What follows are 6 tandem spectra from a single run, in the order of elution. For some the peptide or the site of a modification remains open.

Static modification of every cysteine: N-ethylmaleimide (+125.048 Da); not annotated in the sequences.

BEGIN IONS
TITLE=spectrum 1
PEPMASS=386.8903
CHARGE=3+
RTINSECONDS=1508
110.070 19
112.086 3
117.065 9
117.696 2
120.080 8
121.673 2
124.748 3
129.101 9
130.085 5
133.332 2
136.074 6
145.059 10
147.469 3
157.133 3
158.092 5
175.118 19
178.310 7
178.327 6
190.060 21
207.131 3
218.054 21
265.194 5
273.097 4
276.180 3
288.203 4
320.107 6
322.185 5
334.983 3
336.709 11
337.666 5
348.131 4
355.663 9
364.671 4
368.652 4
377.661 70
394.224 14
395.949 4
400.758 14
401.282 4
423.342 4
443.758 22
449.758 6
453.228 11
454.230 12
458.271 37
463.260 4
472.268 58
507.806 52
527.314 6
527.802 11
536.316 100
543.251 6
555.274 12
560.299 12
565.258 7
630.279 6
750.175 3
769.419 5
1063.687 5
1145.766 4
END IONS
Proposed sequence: SGVDRDLLRK
Conf.: highly likely
Chemical formula: C48H87N17O16 | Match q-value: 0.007
Annotation: 112.086 imm R-NH3; 117.065 a2; 129.101 y1-H2O; 130.085 y1-NH3; 145.059 b2; 265.194 y4^2+; 400.758 y6^2+; 449.758 y7-NH3^2+; 458.271 y7^2+; 507.806 y8^2+; 527.314 y9-H2O^2+; 527.802 y9-NH3^2+; 536.316 y9^2+; 630.279 b6

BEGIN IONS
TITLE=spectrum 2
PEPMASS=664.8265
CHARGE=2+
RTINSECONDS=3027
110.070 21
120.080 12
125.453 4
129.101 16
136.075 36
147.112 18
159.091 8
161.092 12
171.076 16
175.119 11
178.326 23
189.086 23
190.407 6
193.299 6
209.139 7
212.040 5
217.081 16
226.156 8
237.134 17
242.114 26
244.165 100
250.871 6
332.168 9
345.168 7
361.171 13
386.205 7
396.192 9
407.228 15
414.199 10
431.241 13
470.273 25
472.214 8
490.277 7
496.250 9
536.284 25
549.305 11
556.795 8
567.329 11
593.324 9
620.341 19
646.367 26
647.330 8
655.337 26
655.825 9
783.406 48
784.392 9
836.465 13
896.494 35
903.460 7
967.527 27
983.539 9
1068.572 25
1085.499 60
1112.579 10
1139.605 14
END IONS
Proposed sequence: no reliable match
Some peaks fit a peptide that may have been co-isolated: TSATALYAAAYPK/2 at m/z 664.35, with 147.112 y1; 189.086 b2; 244.165 y2; 361.171 b4; 407.228 y3; 549.305 y5; 620.341 y6; 783.406 y7; 967.527 y9; 1068.572 y10; 1139.605 y11

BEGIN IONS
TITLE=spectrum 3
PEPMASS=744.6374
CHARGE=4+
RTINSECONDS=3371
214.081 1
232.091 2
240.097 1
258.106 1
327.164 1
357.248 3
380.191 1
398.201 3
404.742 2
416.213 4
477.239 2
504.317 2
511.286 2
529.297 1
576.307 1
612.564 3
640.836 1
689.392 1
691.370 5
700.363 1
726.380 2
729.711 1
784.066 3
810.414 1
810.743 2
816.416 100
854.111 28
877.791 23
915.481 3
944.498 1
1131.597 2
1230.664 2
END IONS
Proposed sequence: SGSLALPYDSSPARPTQNLPDRPPVSPR
Conf.: highly likely
Chemical formula: C129H207N39O42 | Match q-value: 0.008
Annotation: 214.081 b3-H2O; 232.091 b3; 327.164 b4-H2O; 398.201 b5-H2O; 404.742 y7^2+; 416.213 b5; 511.286 b6-H2O; 529.297 b6; 691.370 y19^3+; 729.711 y20^3+; 784.066 y21^3+; 816.416 y22^3+; 854.111 y23^3+; 877.791 y24^3+; 915.481 y25^3+; 944.498 y26^3+; 1230.664 y11-NH3
Looks chimeric with: EQVDDIVLVGGSTR/2 at m/z 744.39, with 258.106 b2; 477.239 y5; 576.307 y6; 689.392 y7; 1131.597 y11

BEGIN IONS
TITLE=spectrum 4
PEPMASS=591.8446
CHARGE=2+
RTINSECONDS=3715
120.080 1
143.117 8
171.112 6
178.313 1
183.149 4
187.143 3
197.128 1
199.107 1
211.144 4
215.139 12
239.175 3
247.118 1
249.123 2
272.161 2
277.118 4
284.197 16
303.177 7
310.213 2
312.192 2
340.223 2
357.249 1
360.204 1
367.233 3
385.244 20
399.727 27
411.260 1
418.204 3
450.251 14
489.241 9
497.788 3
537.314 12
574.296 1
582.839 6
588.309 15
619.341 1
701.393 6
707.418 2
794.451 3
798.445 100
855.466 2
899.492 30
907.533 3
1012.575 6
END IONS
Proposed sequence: VPIATIPAGSTR
Conf.: more likely than not
Alternatives: IVATPPLQTSR (less likely)
Annotation for the first candidate: 197.128 b2; 310.213 b3; 582.839 p-H2O^2+; 588.309 y6; 701.393 y7; 855.466 y9-H2O

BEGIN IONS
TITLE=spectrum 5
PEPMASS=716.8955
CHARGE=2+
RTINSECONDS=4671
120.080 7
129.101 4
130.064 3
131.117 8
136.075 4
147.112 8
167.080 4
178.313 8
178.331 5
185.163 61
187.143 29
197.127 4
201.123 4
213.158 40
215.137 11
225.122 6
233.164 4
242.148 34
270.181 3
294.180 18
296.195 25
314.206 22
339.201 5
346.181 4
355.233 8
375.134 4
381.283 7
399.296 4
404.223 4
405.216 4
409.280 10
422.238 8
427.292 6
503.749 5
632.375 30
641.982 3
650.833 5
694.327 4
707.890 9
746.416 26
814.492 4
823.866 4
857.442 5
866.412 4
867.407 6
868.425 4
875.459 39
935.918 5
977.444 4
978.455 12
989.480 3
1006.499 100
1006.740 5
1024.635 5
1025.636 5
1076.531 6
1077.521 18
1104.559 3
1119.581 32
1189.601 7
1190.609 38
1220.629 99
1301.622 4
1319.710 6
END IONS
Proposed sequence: unknown

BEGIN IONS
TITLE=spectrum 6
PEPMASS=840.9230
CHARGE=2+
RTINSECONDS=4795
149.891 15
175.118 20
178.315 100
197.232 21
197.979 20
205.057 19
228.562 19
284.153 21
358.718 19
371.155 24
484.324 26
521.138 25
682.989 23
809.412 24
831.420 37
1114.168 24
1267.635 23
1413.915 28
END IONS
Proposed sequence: unknown

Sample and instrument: Organisms in this study: Yarrowia lipolytica and Rhodotorula toruloides. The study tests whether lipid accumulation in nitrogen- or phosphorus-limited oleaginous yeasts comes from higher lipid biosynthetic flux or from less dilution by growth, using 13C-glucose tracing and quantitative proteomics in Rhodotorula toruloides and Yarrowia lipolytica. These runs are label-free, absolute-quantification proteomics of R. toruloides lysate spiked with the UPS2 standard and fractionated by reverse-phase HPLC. Sample details: strain: IFO0880; material: cells; method: label-free data-dependent acquisition, Orbitrap Fusion Lumos. Enzyme used for proteolysis: trypsin. Fragmentation used: HCD.